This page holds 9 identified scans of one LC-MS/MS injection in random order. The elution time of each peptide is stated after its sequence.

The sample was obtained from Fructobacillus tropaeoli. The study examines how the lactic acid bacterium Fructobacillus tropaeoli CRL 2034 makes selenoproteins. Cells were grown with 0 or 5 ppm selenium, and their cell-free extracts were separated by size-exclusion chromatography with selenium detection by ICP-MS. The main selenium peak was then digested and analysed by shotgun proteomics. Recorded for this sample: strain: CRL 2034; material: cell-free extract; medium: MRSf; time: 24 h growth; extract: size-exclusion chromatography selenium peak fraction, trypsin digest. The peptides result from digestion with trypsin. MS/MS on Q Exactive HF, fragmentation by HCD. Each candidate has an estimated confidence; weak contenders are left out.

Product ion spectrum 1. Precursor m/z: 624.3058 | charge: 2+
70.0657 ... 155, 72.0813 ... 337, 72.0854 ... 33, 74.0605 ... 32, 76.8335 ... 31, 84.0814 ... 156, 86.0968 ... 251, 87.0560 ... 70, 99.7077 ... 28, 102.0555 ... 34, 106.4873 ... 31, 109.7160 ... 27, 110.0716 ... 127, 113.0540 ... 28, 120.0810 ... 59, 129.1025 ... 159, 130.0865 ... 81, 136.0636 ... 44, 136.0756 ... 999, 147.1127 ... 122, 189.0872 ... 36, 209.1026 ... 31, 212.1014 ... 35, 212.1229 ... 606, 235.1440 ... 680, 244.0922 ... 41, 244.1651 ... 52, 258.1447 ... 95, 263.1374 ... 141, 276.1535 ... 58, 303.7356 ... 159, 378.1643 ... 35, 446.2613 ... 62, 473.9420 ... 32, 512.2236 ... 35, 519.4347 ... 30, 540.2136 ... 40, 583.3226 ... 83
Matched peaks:
* 147.11 = y1
* 276.15 = y2
* 446.26 = y4
* 583.32 = y5
* 263.14 = b2
* 378.16 = b3
* 129.10 = y1-H2O
* 130.09 = y1-NH3
* 258.14 = y2-H2O
* 235.14 = a2
* 209.10 = int(HA)
* 72.08 = immonium V
* 74.06 = immonium T
* 84.08 = immonium K-NH3
* 102.06 = immonium E
* 110.07 = immonium H
* 136.08 = immonium Y
Hits:
- YVDTWHAVEK 0.99
Eluted at 41.9 min

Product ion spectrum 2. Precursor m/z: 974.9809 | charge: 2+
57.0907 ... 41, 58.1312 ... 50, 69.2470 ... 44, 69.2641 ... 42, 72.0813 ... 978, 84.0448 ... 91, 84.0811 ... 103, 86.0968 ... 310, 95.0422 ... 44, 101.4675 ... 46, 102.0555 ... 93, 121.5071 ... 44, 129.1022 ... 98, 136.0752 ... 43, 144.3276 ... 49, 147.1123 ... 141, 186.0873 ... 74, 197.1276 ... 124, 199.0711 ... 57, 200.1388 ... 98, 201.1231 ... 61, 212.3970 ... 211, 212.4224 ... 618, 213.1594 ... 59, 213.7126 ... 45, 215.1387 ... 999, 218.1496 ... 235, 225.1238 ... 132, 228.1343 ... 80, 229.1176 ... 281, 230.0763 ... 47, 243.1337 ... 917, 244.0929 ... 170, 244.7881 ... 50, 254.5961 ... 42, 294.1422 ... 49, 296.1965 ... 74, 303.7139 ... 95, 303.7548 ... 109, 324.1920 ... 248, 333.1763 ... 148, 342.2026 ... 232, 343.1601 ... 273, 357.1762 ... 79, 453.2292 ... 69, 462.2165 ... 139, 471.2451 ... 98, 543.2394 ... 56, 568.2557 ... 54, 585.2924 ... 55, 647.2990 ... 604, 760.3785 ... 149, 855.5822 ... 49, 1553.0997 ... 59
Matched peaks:
* 147.11 = y1
* 218.15 = y2
* 333.18 = y3
* 462.22 = y4
* 647.30 = y6
* 760.38 = y7
* 243.13 = b2
* 342.20 = b3
* 471.25 = b4
* 585.29 = b5
* 129.10 = y1-H2O
* 200.14 = y2-H2O
* 201.12 = y2-NH3
* 225.12 = b2-H2O
* 324.19 = b3-H2O
* 453.23 = b4-H2O
* 568.26 = b5-NH3
* 102.06 = a1
* 215.14 = a2
* 186.09 = int(GQ)
* 213.16 = int(IV)
* 228.13 = int(NL)
* 229.12 = int(VE)
* 230.08 = int(ND)
* 244.09 = int(EN)
* 343.16 = int(VEN)
* 357.18 = int(ENL)
* 72.08 = immonium V
* 84.04 = immonium E-H2O
* 84.08 = immonium K-NH3
* 86.10 = immonium L/I
* 136.08 = immonium Y
Hits:
- EIVENLNDYVIGQEDAK 0.99
Eluted at 57.8 min

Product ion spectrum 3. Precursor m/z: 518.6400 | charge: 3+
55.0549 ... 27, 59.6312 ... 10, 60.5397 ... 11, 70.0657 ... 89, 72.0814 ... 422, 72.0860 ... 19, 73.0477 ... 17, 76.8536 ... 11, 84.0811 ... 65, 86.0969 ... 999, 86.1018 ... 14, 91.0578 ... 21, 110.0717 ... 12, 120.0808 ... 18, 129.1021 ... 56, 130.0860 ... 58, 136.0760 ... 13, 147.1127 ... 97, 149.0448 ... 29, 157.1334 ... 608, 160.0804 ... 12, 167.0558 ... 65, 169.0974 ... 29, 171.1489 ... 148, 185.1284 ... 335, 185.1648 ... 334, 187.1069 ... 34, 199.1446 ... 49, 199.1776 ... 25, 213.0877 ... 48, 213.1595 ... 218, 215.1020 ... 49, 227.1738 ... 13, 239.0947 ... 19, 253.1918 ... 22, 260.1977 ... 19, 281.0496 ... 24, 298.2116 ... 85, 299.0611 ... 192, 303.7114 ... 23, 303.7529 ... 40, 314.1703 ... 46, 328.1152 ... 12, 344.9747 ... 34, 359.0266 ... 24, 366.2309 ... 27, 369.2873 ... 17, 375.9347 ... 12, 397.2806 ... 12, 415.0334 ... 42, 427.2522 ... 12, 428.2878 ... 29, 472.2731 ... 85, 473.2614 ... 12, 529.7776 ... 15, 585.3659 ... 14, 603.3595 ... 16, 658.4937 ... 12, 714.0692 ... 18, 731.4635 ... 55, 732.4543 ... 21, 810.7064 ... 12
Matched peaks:
* 147.11 = y1
* 260.20 = y2
* 428.29 = y4
* 731.46 = y6
* 366.23 = y6++
* 472.27 = y8++
* 529.78 = y9++
* 185.13 = b2
* 298.21 = b3
* 397.28 = b4
* 129.10 = y1-H2O
* 130.09 = y1-NH3
* 157.13 = a2
* 369.29 = a4
* 169.10 = int(PA)
* 171.15 = int(VV-CO)
* 185.16 = int(LV-CO)
* 187.11 = int(VD-CO)
* 199.14 = int(VV)
* 213.09 = int(DP)
* 213.16 = int(LV)
* 215.10 = int(VD)
* 227.17 = int(LL)
* 314.17 = int(VVD)
* 328.12 = int(DPD)
* 427.25 = int(LVVD)
* 70.07 = immonium P
* 72.08 = immonium V
* 84.08 = immonium K-NH3
* 86.10 = immonium L/I
* 120.08 = immonium F
Hits:
- ALLVVDPDFRPALK 0.99
Eluted at 62.7 min

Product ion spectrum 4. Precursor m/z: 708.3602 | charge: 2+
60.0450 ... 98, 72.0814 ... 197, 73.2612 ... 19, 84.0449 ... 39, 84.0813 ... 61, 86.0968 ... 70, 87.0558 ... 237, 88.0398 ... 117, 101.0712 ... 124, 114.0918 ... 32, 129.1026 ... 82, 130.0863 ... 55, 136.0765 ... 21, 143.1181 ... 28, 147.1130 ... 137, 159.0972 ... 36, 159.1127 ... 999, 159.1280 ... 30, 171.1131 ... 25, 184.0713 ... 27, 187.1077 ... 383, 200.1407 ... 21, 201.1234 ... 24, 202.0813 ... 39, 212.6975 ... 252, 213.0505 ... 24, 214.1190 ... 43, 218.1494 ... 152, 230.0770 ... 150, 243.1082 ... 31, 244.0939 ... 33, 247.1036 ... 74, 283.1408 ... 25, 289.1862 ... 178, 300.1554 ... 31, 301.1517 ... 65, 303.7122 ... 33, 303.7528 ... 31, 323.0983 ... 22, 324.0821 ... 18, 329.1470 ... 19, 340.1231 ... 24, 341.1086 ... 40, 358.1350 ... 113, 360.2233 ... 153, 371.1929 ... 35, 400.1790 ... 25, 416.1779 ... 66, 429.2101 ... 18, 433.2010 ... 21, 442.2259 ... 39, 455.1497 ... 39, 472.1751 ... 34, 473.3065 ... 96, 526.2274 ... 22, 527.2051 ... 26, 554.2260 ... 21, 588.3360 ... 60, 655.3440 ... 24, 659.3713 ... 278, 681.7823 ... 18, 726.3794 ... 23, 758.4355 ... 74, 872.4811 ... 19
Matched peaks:
* 147.11 = y1
* 218.15 = y2
* 289.19 = y3
* 360.22 = y4
* 473.31 = y5
* 588.34 = y6
* 659.37 = y7
* 758.44 = y8
* 872.48 = y9
* 187.11 = b2
* 301.15 = b3
* 416.18 = b4
* 129.10 = y1-H2O
* 130.09 = y1-NH3
* 200.14 = y2-H2O
* 201.12 = y2-NH3
* 283.14 = b3-H2O
* 526.23 = b5-H2O
* 527.21 = b5-NH3
* 60.05 = a1
* 159.11 = a2
* 143.12 = int(VA-CO)
* 171.11 = int(VA)
* 202.08 = int(ND-CO)
* 214.12 = int(VN)
* 230.08 = int(ND)
* 243.11 = int(QN)
* 244.09 = int(DQ)
* 300.16 = int(ADL)
* 329.15 = int(VND)
* 358.14 = int(NDQ)
* 371.19 = int(ADLA)
* 400.18 = int(NVAD)
* 472.18 = int(NDQN)
* 72.08 = immonium V
* 84.04 = immonium Q-NH3
* 84.08 = immonium K-NH3
* 86.10 = immonium L/I
* 87.06 = immonium N
* 88.04 = immonium D
* 101.07 = immonium Q
Hits:
- SVNDQNVADLAAAK 0.99
Eluted at 44.0 min

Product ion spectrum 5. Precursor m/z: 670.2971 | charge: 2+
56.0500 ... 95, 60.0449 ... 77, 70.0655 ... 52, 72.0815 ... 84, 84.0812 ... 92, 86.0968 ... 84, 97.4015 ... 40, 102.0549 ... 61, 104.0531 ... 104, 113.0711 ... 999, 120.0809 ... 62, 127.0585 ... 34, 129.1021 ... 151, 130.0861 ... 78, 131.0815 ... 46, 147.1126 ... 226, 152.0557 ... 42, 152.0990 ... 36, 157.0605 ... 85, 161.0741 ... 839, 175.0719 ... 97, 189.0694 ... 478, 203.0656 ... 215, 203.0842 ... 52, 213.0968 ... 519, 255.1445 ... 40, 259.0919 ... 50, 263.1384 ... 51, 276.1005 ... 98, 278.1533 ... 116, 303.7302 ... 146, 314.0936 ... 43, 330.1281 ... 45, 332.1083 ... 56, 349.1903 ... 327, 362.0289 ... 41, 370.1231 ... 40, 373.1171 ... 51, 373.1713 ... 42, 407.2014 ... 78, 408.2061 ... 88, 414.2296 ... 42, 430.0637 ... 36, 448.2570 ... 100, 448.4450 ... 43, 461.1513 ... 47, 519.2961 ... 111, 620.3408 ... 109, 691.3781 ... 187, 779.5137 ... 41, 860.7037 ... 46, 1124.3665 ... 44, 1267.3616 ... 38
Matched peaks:
* 147.11 = y1
* 278.15 = y2
* 349.19 = y3
* 448.26 = y4
* 519.30 = y5
* 620.34 = y6
* 691.38 = y7
* 189.07 = b2
* 276.10 = b3
* 129.10 = y1-H2O
* 130.09 = y1-NH3
* 373.12 = b4-H2O
* 161.07 = a2
* 175.07 = int(SD-CO)
* 203.07 = int(SD)
* 203.08 = int(AM)
* 259.09 = int(EE)
* 330.13 = int(EEA)
* 332.11 = int(SDE)
* 373.17 = int(EATA)
* 461.15 = int(SDEE)
* 60.04 = immonium S
* 72.08 = immonium V
* 84.08 = immonium K-NH3
* 102.05 = immonium E
* 104.05 = immonium M
Hits:
- GMSDEEATAVAMK 0.99
Eluted at 42.9 min

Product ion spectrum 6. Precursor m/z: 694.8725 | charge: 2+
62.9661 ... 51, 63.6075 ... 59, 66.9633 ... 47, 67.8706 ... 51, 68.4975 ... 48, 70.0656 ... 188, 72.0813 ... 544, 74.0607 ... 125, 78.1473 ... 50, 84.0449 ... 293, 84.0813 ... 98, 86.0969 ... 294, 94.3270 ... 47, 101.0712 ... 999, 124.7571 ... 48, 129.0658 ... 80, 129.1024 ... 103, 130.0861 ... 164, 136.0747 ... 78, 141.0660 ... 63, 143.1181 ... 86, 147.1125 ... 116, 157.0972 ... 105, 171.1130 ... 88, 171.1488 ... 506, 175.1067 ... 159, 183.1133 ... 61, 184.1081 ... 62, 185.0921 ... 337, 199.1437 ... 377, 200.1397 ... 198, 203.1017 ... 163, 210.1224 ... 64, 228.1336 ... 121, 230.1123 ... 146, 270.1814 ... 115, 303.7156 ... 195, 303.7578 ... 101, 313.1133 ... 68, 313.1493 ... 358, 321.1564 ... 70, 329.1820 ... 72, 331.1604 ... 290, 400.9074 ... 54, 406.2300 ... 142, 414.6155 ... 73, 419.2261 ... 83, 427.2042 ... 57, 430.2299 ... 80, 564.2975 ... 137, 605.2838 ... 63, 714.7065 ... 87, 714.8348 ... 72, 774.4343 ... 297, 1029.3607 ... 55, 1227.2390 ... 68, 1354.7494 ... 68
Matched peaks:
* 147.11 = y1
* 406.23 = y4
* 564.30 = y6
* 774.43 = y8
* 203.10 = b2
* 331.16 = b3
* 430.23 = b4
* 129.10 = y1-H2O
* 130.09 = y1-NH3
* 200.14 = y2-H2O
* 185.09 = b2-H2O
* 313.15 = b3-H2O
* 74.06 = a1
* 175.11 = a2
* 329.18 = int(TQV)
* 70.07 = immonium P
* 72.08 = immonium V
* 84.04 = immonium Q-NH3
* 84.08 = immonium K-NH3
* 86.10 = immonium L/I
* 101.07 = immonium Q
Hits:
- TTQVANPISASTAK 0.99
Eluted at 40.2 min

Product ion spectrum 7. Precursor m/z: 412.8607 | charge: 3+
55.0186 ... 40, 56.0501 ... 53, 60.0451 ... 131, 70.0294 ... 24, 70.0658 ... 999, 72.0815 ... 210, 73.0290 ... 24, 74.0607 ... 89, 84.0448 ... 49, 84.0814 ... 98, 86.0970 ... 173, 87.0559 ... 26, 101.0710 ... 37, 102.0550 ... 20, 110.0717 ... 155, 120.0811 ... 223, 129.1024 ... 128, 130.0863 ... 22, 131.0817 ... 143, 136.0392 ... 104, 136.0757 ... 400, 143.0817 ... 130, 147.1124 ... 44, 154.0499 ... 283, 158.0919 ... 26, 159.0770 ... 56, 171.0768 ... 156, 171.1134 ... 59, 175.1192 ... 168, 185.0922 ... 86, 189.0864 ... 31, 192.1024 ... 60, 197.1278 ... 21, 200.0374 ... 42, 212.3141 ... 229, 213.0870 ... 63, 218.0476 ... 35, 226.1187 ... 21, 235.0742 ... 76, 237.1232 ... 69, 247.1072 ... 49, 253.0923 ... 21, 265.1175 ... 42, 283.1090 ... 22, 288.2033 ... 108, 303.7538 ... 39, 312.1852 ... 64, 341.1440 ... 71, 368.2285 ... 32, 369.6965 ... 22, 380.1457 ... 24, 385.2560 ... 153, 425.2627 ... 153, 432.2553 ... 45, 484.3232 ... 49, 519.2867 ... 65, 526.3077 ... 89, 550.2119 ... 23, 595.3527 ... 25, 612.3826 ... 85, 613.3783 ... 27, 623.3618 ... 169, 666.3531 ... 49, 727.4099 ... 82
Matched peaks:
* 175.12 = y1
* 288.20 = y2
* 425.26 = y3
* 526.31 = y4
* 623.36 = y5
* 312.19 = y5++
* 369.70 = y6++
* 235.07 = b2
* 158.09 = y1-NH3
* 171.08 = b2-CH4SO
* 550.21 = b5-CH4SO
* 60.05 = a1
* 185.09 = int(DP-CO)
* 213.09 = int(DP)
* 237.12 = int(YT-CO)
* 247.11 = int(YT-H2O)
* 265.12 = int(YT)
* 380.15 = int(YTD)
* 70.07 = immonium P
* 74.06 = immonium T
* 86.10 = immonium L/I
* 110.07 = immonium H
* 136.08 = immonium Y
Hits:
- SM(+15.99)YTDPTHIR 0.99
Eluted at 36.5 min

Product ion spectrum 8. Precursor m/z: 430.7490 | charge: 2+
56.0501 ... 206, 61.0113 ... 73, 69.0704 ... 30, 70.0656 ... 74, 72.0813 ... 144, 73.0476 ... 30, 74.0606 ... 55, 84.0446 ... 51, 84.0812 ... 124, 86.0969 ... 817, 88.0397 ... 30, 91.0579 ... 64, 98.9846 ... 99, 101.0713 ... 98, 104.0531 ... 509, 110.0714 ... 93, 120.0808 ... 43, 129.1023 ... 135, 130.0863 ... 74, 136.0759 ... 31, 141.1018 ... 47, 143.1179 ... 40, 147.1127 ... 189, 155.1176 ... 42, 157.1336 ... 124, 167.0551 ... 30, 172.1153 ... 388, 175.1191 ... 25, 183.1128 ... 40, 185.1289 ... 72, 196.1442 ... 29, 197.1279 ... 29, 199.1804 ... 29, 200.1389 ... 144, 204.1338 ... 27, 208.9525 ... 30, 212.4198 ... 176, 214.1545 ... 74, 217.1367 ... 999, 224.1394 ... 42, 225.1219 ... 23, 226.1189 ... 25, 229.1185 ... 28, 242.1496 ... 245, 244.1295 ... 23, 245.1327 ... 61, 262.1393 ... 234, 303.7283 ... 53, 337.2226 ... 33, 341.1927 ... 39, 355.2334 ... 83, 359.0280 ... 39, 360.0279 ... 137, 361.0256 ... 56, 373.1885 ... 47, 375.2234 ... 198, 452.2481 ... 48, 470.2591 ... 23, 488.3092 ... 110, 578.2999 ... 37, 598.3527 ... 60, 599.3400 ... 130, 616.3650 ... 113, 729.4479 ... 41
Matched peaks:
* 147.11 = y1
* 262.14 = y2
* 375.22 = y3
* 488.31 = y4
* 616.37 = y5
* 729.45 = y6
* 245.13 = b2
* 373.19 = b3
* 129.10 = y1-H2O
* 130.09 = y1-NH3
* 244.13 = y2-H2O
* 598.35 = y5-H2O
* 599.34 = y5-NH3
* 217.14 = a2
* 214.15 = int(IQ-CO)
* 229.12 = int(ID)
* 242.15 = int(IQ)
* 355.23 = int(IQI)
* 470.26 = int(QIID)
* 84.04 = immonium Q-NH3
* 84.08 = immonium K-NH3
* 86.10 = immonium L/I
* 88.04 = immonium D
* 101.07 = immonium Q
* 104.05 = immonium M
Hits:
- MIQIIDK 0.99
Eluted at 48.3 min

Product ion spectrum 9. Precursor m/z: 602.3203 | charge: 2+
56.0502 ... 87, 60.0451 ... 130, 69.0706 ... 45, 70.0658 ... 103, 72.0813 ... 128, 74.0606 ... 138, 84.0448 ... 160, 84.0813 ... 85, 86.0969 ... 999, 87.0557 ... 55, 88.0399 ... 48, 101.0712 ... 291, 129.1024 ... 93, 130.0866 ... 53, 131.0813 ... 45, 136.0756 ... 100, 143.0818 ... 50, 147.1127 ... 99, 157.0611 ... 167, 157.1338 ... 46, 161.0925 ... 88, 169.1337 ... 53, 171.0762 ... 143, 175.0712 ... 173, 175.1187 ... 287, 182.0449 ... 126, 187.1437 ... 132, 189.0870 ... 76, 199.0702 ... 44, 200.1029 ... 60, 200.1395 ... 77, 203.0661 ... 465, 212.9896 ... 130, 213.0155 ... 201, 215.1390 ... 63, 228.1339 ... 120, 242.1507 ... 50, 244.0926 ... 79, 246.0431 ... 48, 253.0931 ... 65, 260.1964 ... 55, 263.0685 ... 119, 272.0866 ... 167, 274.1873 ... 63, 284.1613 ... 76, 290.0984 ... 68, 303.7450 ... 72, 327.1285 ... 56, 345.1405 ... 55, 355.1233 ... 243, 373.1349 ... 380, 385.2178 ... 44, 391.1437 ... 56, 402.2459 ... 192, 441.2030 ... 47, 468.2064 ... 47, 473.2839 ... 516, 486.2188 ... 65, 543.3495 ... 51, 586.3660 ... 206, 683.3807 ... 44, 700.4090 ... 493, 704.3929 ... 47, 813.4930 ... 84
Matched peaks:
* 175.12 = y1
* 274.19 = y2
* 402.25 = y3
* 473.28 = y4
* 586.37 = y5
* 700.41 = y6
* 813.49 = y7
* 203.07 = b2
* 290.10 = b3
* 391.14 = b4
* 385.22 = y3-NH3
* 683.38 = y6-NH3
* 272.09 = b3-H2O
* 373.13 = b4-H2O
* 486.22 = b5-H2O
* 60.05 = a1
* 175.07 = a2
* 161.09 = int(ST-CO)
* 171.08 = int(ST-H2O)
* 187.14 = int(TI-CO)
* 189.09 = int(ST)
* 200.10 = int(AQ)
* 200.14 = int(IN-CO)
* 215.14 = int(TI)
* 228.13 = int(IN)
* 72.08 = immonium V
* 74.06 = immonium T
* 84.04 = immonium Q-NH3
* 86.10 = immonium L/I
* 87.06 = immonium N
* 88.04 = immonium D
* 101.07 = immonium Q
Hits:
- SDSTINLAQVR 0.99
Eluted at 46.3 min